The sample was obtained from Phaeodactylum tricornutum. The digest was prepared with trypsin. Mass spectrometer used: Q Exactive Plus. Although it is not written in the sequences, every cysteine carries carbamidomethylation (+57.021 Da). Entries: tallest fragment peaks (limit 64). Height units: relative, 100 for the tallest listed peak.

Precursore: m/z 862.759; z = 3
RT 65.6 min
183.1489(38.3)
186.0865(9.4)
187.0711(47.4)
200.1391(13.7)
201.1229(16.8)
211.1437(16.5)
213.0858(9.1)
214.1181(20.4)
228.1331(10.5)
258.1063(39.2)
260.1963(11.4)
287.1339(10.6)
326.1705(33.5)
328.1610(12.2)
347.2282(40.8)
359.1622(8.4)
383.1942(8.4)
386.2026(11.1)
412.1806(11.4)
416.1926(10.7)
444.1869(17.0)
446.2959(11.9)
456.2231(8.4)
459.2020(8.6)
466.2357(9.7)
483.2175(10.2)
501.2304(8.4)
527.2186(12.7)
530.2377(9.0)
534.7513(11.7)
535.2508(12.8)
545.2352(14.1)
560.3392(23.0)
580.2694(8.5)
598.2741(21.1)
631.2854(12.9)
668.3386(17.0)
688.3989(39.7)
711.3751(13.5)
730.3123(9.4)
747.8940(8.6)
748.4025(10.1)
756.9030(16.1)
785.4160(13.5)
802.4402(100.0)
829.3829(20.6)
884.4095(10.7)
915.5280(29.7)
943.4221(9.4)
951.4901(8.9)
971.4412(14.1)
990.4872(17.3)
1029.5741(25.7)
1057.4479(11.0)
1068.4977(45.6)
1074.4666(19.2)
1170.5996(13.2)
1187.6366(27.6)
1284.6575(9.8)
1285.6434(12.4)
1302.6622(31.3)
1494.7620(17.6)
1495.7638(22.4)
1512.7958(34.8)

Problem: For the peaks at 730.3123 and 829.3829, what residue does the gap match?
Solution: That is a gap of 99.0706, so it matches valine (V) (residue mass 99.0684).

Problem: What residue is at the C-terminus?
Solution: Residue: lysine (K).

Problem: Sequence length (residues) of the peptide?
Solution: Peptide length = 25 residues.

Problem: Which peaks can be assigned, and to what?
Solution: 260.1963 is y2 +IK, 347.2282 is y3 +S, 446.2959 is y4 +V, 560.3392 is y5 +N, 688.3989 is y7 +GA, 802.4402 is y8 +N, 915.5280 is y9 +I, 1029.5741 is y10 +N, 1187.6366 is y12 +GT, 1302.6622 is y13 +D, 1512.7958 is y15 +PI, 756.9030 is y15^2+, 187.0711 is b2 +DA, 258.1063 is b3 +A, 444.1869 is b4 +W, 545.2352 is b5 +T, 730.3123 is b7 +AN, 829.3829 is b8 +V, 943.4221 is b9 +N, 1074.4666 is b10 +M, 785.4160 is y8-17, 1170.5996 is y12-17, 1284.6575 is y13-18, 1285.6434 is y13-17, 1495.7638 is y15-17, 747.8940 is y15-18^2+, 527.2186 is b5-18, 1057.4479 is b10-17, 416.1926 is a4, 183.1489 is int PI-28, 186.0865 is int AN, 200.1391 is int NI-28, 211.1437 is int PI, 214.1181 is int NV, 228.1331 is int NI, 287.1339 is int TAN, 326.1705 is int PID, 328.1610 is int NVN, 383.1942 is int PIDG, 386.2026 is int TANV, 456.2231 is int NMPI, 459.2020 is int NVNM, 748.4025 is y15-18^2+ isotope

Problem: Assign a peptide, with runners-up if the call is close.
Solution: DAAWTANVNMPIDGTNINGANVSIK
Match confidence: 0.99
Could also be: -
Probable second peptide in the scan: TVVTDHNAIDLDQAKIEDLLATPSTDTFSSAR, 4+, precursor 861.94. Ions: 201.1229 is b2, 668.3386 is y6, 884.4095 is y8, 951.4901 is b9, 971.4412 is y9, 1068.4977 is y10